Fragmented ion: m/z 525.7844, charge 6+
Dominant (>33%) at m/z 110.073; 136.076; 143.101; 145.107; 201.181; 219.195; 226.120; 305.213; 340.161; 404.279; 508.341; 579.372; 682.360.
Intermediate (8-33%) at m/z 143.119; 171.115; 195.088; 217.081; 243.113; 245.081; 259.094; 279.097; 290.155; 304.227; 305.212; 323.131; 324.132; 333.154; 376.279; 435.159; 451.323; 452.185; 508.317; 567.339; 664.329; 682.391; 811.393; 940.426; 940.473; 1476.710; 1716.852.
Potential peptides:
#1 (+304.21)-VYDEELQEGHVLVVPQNFAVAGK(+304.21)	highly likely, 90%
PTMs: an iTRAQ 8-plex tag on the N-terminus and an iTRAQ 8-plex tag on K23
Molecular formula: C129[13C]14H225N35[15N]2O42
Precursor error: -12.4 ppm
Intensity explained: 55%
Backbone bonds with an ion: 9 of 22
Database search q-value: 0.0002
Neutral mass: 3148.663 Da
Identified fragments: immonium H = 110.073; immonium Y = 136.076; int(GH) = 195.088; int(YD) = 279.097; whole tag = 305.212; int(NFA) = 333.154; int(PQN) = 340.161; a1 = 376.279; b1 = 404.279; y1 = 451.323; int(QEGH) = 452.185; y2 = 508.341; b2 = 567.339; y3 = 579.372; b3 = 682.360; b4 = 811.393; b5 = 940.473; b12 = 1716.852

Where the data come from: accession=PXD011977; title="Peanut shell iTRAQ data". Species of origin: Arachis hypogaea. Sample conditions: run type: fraction series; material: shell; extract: high-pH reversed-phase peptide fraction; itraq channels: mixed treatment conditions. The protein sample was treated with trypsin for digestion. MS used: TripleTOF 5600.